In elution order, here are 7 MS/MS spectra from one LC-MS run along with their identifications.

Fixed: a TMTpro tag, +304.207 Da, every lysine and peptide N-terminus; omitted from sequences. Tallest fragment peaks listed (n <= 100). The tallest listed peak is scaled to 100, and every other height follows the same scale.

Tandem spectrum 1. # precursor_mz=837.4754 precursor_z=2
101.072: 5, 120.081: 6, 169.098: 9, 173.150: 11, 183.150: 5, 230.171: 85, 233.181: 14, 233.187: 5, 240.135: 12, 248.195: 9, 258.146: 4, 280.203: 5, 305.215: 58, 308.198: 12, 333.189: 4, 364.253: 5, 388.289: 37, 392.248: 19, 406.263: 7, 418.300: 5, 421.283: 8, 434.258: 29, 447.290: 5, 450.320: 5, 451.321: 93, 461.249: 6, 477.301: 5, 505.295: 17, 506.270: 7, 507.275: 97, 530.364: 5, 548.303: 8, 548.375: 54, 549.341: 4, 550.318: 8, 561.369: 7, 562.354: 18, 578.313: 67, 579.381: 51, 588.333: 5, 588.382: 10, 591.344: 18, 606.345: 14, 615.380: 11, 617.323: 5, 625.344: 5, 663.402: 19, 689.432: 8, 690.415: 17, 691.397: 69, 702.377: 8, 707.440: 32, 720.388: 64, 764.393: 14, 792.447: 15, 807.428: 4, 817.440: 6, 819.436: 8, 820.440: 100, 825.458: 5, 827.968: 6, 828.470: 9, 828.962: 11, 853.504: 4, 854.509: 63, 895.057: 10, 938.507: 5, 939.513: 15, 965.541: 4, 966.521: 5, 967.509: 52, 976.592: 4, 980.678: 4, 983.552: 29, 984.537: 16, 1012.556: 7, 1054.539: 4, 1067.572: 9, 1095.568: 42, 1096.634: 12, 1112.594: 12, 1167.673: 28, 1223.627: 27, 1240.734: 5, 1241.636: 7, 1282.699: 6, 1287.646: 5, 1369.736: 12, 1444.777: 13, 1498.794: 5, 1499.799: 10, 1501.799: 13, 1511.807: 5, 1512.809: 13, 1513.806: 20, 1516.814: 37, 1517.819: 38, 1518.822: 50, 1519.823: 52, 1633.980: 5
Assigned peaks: 451.321 [y(1)]; 579.381 [y(2)]; 707.440 [y(3)]; 854.509 [y(4)]; 983.552 [y(5)]; 1096.634 [y(6)]; 1167.673 [y(7)]; 1282.699 [y(8)]; 392.248 [b(1)]; 507.275 [b(2)]; 578.313 [b(3)]; 691.397 [b(4)]; 820.440 [b(5)]; 967.509 [b(6)]; 1095.568 [b(7)]; 1223.627 [b(8)]; 561.369 [y(2)-18]; 562.354 [y(2)-17]; 689.432 [y(3)-18]; 690.415 [y(3)-17]; 965.541 [y(5)-18]; 966.521 [y(5)-17]; 364.253 [a(1)]; 550.318 [a(3)]; 663.402 [a(4)]; 792.447 [a(5)]; 939.513 [a(6)]; 1067.572 [a(7)]; 828.470 [prec-18(2+)]; 828.962 [prec-17(2+)]; 101.072 [imm Q]; 120.081 [imm F]; 305.215 [intact tag]
Best match: SDALEFQQK, 0.99
Molecular formula: C62[13C]14H122N14[15N]4O23; Error: +4.8 ppm; Bond coverage: 8 of 8
Likely interfering peptide: EATNPPIIQEEKPK (3+), giving 505.295 [b(2)]; 548.375 [y(2)]; 606.345 [b(3)]; 720.388 [b(4)]; 817.440 [b(5)]; 980.678 [y(3)]

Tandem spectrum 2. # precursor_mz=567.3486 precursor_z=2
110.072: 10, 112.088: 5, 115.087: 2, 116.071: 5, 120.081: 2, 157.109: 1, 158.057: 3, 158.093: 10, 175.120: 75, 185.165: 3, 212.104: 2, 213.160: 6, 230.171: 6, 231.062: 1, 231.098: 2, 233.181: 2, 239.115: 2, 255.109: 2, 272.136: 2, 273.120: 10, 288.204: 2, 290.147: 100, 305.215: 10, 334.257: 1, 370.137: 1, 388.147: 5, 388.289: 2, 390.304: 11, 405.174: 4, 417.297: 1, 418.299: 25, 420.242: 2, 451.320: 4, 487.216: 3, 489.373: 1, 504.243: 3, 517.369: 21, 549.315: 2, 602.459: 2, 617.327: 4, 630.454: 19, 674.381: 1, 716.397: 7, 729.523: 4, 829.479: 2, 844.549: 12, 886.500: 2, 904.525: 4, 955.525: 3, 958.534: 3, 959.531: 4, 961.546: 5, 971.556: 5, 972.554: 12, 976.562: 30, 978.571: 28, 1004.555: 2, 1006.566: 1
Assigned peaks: 175.120 [y(1)]; 290.147 [y(2)]; 405.174 [y(3)]; 504.243 [y(4)]; 617.327 [y(5)]; 716.397 [y(6)]; 418.299 [b(1)]; 517.369 [b(2)]; 630.454 [b(3)]; 729.523 [b(4)]; 844.549 [b(5)]; 157.109 [y(1)-18]; 158.093 [y(1)-17]; 272.136 [y(2)-18]; 273.120 [y(2)-17]; 388.147 [y(3)-17]; 487.216 [y(4)-17]; 390.304 [a(1)]; 489.373 [a(2)]; 602.459 [a(3)]; 185.165 [int. VL-28]; 213.160 [int. VL]; 231.062 [int. DD]; 112.088 [imm R-17]; 305.215 [intact tag]
Best match: IVLVDDR, 0.99
Molecular formula: C44[13C]7H89N11[15N]2O15; Error: +4.4 ppm; Bond coverage: 6 of 6

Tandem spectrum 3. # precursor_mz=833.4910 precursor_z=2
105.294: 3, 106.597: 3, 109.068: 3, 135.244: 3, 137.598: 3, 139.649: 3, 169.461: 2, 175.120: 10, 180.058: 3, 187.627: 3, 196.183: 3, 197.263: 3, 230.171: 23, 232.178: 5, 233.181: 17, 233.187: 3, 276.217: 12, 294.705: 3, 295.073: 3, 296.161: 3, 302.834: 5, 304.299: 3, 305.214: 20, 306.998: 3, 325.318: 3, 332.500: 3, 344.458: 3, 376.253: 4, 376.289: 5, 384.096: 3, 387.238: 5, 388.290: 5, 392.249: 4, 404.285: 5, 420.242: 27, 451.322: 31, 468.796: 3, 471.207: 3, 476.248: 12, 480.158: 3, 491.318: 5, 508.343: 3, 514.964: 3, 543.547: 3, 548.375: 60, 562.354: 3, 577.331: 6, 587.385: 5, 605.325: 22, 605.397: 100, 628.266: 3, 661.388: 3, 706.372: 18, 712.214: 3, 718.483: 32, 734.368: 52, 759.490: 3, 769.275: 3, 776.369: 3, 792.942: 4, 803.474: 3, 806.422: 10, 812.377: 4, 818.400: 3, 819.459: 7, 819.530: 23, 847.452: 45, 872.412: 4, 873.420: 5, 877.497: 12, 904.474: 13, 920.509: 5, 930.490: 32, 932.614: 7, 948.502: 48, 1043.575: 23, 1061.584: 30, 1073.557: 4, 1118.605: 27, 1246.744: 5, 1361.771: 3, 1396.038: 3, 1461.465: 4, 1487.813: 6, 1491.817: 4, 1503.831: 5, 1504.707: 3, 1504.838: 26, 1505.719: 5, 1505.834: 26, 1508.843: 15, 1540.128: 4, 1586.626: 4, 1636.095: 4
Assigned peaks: 451.322 [y(1)]; 548.375 [y(2)]; 605.397 [y(3)]; 718.483 [y(4)]; 819.530 [y(5)]; 932.614 [y(6)]; 1246.744 [y(9)]; 420.242 [b(1)]; 605.325 [b(3)]; 734.368 [b(4)]; 847.452 [b(5)]; 948.502 [b(6)]; 1061.584 [b(7)]; 1118.605 [b(8)]; 587.385 [y(3)-18]; 930.490 [b(6)-18]; 1043.575 [b(7)-18]; 392.249 [a(1)]; 577.331 [a(3)]; 706.372 [a(4)]; 819.459 [a(5)]; 920.509 [a(6)]; 305.214 [intact tag]
Best match: DGQELTLGPK, 0.99
Molecular formula: C61[13C]14H126N14[15N]4O23; Error: +4.8 ppm; Bond coverage: 8 of 9

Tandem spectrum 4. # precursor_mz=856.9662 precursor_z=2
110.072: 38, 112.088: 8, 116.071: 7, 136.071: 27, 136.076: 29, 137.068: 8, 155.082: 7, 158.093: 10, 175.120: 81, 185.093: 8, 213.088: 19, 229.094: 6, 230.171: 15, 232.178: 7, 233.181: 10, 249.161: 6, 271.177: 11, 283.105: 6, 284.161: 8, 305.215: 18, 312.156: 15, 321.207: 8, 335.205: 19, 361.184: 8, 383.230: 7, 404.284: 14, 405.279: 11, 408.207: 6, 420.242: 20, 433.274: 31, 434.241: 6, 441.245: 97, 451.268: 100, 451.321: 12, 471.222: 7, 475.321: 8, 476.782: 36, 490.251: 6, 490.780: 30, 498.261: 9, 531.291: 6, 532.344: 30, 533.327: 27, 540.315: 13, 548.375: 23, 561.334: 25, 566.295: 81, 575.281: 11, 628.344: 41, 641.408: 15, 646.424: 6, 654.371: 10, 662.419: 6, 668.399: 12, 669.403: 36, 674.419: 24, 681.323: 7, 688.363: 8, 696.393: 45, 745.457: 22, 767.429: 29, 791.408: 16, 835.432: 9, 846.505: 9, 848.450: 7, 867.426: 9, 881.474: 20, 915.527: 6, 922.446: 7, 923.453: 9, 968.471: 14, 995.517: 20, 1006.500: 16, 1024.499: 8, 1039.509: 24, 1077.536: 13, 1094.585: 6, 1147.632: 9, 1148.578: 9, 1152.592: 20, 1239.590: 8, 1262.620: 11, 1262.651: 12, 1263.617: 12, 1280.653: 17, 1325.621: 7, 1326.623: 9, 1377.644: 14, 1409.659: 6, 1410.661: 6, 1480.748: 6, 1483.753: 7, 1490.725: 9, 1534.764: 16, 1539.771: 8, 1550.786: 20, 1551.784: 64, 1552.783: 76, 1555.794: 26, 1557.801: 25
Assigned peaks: 175.120 [y(1)]; 451.268 [y(3)]; 566.295 [y(4)]; 681.323 [y(5)]; 867.426 [y(7)]; 968.471 [y(8)]; 1039.509 [y(9)]; 1152.592 [y(10)]; 1280.653 [y(11)]; 433.274 [b(1)]; 561.334 [b(2)]; 674.419 [b(3)]; 745.457 [b(4)]; 846.505 [b(5)]; 1147.632 [b(8)]; 1262.651 [b(9)]; 158.093 [y(1)-17]; 271.177 [y(2)-17]; 434.241 [y(3)-17]; 1263.617 [y(11)-17]; 915.527 [b(6)-18]; 405.279 [a(1)]; 646.424 [a(3)]; 848.450 [prec-17(2+)]; 112.088 [imm R-17]; 136.076 [imm Y]; 305.215 [intact tag]
Best match: QQLATSVDDYLR, 0.99
Molecular formula: C68[13C]7H122N18[15N]2O25; Error: +6.6 ppm; Bond coverage: 9 of 11

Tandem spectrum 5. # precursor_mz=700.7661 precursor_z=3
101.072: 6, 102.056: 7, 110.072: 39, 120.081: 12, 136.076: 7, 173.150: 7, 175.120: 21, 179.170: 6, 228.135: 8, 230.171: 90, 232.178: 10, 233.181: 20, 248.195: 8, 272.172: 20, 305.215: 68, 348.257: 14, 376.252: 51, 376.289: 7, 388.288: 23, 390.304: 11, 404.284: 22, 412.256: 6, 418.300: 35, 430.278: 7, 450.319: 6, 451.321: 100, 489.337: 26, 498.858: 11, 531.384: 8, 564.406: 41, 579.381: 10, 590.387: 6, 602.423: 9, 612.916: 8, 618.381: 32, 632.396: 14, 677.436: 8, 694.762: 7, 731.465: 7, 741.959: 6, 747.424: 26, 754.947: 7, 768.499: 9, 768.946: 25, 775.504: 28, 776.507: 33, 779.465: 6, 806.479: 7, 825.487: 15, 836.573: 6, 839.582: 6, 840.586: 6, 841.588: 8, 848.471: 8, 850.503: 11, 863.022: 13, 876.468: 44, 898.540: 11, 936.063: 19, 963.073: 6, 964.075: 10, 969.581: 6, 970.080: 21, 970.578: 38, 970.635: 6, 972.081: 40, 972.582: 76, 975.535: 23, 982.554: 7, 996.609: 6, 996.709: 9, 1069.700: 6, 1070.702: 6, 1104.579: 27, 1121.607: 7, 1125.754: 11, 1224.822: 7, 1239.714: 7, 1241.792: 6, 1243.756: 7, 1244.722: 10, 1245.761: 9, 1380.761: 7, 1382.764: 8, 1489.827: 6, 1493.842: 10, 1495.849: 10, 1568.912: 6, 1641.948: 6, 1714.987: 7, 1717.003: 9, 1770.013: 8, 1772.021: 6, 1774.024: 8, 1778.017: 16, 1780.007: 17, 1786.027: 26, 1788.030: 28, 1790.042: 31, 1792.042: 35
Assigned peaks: 451.321 [y(1)]; 564.406 [y(2)]; 996.709 [y(3)]; 498.858 [y(3)(2+)]; 1125.754 [y(4)]; 1224.822 [y(5)]; 612.916 [y(5)(2+)]; 677.436 [y(6)(2+)]; 741.959 [y(7)(2+)]; 806.479 [y(8)(2+)]; 863.022 [y(9)(2+)]; 376.252 [b(1)]; 489.337 [b(2)]; 618.381 [b(3)]; 747.424 [b(4)]; 876.468 [b(5)]; 975.535 [b(6)]; 1104.579 [b(7)]; 768.946 [b(8)(2+)]; 825.487 [b(9)(2+)]; 348.257 [a(1)]; 590.387 [a(3)]; 848.471 [a(5)]; 694.762 [prec-18(3+)]; 102.056 [imm E]; 305.215 [intact tag]
Best match: ALEEEVEKLK, 0.99
Molecular formula: C76[13C]21H165N15[15N]6O28; Error: +5.0 ppm; Bond coverage: 9 of 9
Likely interfering peptide: VIDFAVK (2+), giving 632.396 [b(3)]; 768.499 [y(4)]; 779.465 [b(4)]; 850.503 [b(5)]; 996.609 [y(6)]

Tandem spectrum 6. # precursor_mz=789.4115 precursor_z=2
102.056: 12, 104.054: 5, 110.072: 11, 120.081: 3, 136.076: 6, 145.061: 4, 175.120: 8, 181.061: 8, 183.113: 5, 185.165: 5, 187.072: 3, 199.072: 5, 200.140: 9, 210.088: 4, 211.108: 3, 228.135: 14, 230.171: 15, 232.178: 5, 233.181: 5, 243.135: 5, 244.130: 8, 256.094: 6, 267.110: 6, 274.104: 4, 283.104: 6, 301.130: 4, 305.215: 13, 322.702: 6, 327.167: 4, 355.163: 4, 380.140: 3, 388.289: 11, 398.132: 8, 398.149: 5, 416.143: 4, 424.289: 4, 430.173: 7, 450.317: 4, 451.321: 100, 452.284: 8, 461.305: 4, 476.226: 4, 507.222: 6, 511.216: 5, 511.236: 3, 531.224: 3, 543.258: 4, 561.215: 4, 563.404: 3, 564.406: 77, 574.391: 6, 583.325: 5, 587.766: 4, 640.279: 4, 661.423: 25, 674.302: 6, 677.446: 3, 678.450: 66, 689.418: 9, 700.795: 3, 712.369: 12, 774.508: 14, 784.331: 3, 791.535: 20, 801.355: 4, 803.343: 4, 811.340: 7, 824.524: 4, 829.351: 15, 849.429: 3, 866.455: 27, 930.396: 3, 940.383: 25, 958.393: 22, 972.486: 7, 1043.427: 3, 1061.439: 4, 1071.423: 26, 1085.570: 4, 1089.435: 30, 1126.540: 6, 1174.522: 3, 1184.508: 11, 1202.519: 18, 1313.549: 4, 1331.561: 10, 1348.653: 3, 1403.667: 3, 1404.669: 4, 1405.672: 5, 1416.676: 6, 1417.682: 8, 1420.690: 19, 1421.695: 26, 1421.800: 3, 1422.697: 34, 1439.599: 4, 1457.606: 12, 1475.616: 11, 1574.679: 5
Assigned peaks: 175.120 [y(1)]; 866.455 [y(7)]; 1126.540 [y(9)]; 452.284 [b(1)]; 583.325 [b(2)]; 712.369 [b(3)]; 972.486 [b(5)]; 1085.570 [b(6)]; 476.226 [y(4)-17]; 849.429 [y(7)-17]; 424.289 [a(1)]; 102.056 [imm E]; 104.054 [imm M]; 120.081 [imm F]; 136.076 [imm Y]; 305.215 [intact tag]
Best match: FMEPYIFGNR, 0.90
Molecular formula: C68[13C]7H109N15[15N]2O18S; Error: +3.3 ppm; Bond coverage: 6 of 9

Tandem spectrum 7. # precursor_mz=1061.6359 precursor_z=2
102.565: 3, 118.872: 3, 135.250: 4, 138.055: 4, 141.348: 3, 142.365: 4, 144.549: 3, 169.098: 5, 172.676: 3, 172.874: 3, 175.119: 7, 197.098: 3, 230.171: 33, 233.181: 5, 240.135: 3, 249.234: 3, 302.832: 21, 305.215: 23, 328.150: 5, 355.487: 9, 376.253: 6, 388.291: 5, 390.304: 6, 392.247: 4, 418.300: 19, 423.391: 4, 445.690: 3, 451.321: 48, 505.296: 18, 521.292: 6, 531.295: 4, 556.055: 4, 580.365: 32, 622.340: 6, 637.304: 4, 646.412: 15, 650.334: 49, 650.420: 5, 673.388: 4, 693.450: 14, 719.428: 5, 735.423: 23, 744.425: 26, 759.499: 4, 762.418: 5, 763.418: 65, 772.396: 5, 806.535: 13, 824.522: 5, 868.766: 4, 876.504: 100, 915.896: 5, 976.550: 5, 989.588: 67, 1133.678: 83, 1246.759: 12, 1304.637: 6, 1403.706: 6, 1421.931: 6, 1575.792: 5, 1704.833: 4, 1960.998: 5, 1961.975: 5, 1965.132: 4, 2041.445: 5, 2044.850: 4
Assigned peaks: 451.321 [y(1)]; 580.365 [y(2)]; 693.450 [y(3)]; 806.535 [y(4)]; 1133.678 [y(7)]; 1246.759 [y(8)]; 392.247 [b(1)]; 521.292 [b(2)]; 650.334 [b(3)]; 763.418 [b(4)]; 876.504 [b(5)]; 989.588 [b(6)]; 622.340 [a(3)]; 735.423 [a(4)]; 328.150 [int. PTE]; 305.215 [intact tag]
Best match: SEEILIPTEIIEK, 0.99
Molecular formula: C84[13C]14H166N16[15N]4O30; Error: +6.7 ppm; Bond coverage: 10 of 12

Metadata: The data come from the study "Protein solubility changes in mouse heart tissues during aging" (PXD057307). The sample was sourced from Mus musculus. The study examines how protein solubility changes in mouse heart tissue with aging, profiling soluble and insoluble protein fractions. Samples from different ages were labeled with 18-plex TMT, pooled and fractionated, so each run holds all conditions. The sample: material: heart tissue; fraction: 31. Peptides were generated by digestion with trypsin. Measured on Q Exactive HF (HCD).